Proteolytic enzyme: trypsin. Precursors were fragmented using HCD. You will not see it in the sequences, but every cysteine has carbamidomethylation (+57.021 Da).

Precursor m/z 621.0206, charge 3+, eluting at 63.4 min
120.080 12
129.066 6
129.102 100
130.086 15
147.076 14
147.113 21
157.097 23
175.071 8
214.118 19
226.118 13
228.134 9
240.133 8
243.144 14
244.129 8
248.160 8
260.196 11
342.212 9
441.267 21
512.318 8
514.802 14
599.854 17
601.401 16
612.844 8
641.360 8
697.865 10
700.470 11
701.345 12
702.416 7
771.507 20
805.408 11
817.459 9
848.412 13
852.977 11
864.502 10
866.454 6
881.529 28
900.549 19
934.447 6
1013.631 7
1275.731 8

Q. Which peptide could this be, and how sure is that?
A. (carb)-IATEKDFLEAVNKVIK [99%]

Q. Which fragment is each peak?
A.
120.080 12 immonium F
129.066 6 ?
129.102 100 a(1)
130.086 15 y(1)-NH3
147.076 14 ?
147.113 21 y(1)
157.097 23 b(1)
175.071 8 ?
214.118 19 internal VN
226.118 13 ?
228.134 9 b(2)
240.133 8 ?
243.144 14 internal NK
244.129 8 internal KD
248.160 8 ?
260.196 11 y(2)
342.212 9 internal VNK
441.267 21 ?
512.318 8 ?
514.802 14 ?
599.854 17 ?
601.401 16 y(5)
612.844 8 ?
641.360 8 ?
697.865 10 ?
700.470 11 y(6)
701.345 12 b(6)
702.416 7 y(12)²⁺
771.507 20 y(7)
805.408 11 ?
817.459 9 y(14)²⁺
848.412 13 b(7)
852.977 11 y(15)²⁺
864.502 10 ?
866.454 6 ?
881.529 28 ?
900.549 19 y(8)
934.447 6 ?
1013.631 7 y(9)
1275.731 8 y(11)

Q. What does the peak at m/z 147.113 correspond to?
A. m/z 147.113 represents y(1), namely the last residue (K), charge 1+.

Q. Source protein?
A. 26S proteasome regulatory subunit 7 (PSMC2, P35998), residues 403 to 418.